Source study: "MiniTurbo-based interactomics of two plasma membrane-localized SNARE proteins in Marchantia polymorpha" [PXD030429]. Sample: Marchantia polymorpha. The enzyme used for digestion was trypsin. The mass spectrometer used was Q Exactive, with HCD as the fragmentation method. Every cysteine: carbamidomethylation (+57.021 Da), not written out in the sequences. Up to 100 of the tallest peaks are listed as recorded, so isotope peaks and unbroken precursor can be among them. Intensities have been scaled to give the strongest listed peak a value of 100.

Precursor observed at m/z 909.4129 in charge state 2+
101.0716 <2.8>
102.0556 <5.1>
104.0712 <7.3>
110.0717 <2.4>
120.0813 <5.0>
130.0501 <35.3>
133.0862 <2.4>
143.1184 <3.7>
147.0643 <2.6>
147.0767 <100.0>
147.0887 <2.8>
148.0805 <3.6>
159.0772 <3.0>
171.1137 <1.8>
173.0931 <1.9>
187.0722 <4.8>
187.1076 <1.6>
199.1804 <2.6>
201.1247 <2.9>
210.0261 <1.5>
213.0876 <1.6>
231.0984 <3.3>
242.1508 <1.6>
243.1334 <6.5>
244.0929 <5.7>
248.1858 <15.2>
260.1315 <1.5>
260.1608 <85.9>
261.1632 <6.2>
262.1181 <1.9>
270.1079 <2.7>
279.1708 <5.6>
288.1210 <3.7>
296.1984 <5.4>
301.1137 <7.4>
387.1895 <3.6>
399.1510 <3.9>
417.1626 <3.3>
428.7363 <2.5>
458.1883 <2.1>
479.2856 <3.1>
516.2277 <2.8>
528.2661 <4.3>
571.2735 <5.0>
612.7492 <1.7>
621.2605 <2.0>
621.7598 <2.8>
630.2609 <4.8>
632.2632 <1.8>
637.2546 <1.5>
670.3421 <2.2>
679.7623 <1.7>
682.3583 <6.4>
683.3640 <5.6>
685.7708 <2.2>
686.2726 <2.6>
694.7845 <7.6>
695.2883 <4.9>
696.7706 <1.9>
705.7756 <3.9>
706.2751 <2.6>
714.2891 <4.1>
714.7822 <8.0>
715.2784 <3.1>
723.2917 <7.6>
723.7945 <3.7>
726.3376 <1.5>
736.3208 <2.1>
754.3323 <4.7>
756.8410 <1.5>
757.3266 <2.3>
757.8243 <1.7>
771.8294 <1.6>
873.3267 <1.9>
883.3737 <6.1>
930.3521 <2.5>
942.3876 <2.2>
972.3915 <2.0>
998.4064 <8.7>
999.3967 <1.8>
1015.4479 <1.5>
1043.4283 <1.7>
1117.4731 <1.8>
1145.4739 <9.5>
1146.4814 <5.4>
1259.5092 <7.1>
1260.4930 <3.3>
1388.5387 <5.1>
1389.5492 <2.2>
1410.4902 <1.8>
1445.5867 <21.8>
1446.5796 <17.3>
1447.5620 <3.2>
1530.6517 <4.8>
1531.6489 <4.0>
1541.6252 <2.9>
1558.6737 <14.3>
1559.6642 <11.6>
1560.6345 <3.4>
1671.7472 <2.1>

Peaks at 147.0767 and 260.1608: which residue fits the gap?
Delta = 113.0841; match: leucine or isoleucine (L/I) (residue mass 113.0841).

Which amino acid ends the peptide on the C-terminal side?
The residue is glutamine (Q).

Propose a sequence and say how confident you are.
1) DATEVTHEDFNEGIIQ, probability 0.99

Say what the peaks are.
147.0767 y1 +Q, 260.1608 y2 +I, 187.0722 b2 +DA, 288.1210 b3 +T, 417.1626 b4 +E, 516.2277 b5 +V, 754.3323 b7 +TH, 883.3737 b8 +E, 998.4064 b9 +D, 1145.4739 b10 +F, 1259.5092 b11 +N, 630.2609 b11²⁺, 1388.5387 b12 +E, 694.7845 b12²⁺, 1445.5867 b13 +G, 723.2917 b13²⁺, 1558.6737 b14 +I, 1671.7472 b15 +I, 130.0501 y1-NH3, 242.1508 y2-H2O, 243.1334 y2-NH3, 756.8410 y13-H2O²⁺, 270.1079 b3-H2O, 399.1510 b4-H2O, 736.3208 b7-H2O, 621.2605 b11-H2O²⁺, 621.7598 b11-NH3²⁺, 685.7708 b12-H2O²⁺, 686.2726 b12-NH3²⁺, 714.2891 b13-H2O²⁺, 714.7822 b13-NH3²⁺, 1541.6252 b14-NH3, 159.0772 a2, 726.3376 a7, 1117.4731 a10, 143.1184 GI-CO internal, 171.1137 GI internal, 173.0931 AT internal, 201.1247 VT internal, 213.0876 TE-H2O internal, 231.0984 TE internal, 244.0929 NE internal, 262.1181 FN internal, 301.1137 NEG internal, 101.0716 imm(Q), 102.0556 imm(E), 110.0717 imm(H), 120.0813 imm(F), 148.0805 y1 iso1, 261.1632 y2 iso1, 695.2883 b12²⁺ iso1, 715.2784 b13-NH3²⁺ iso1, 723.7945 b13²⁺ iso1, 1146.4814 b10 iso1, 1389.5492 b12 iso1, 1446.5796 b13 iso1, 1559.6642 b14 iso1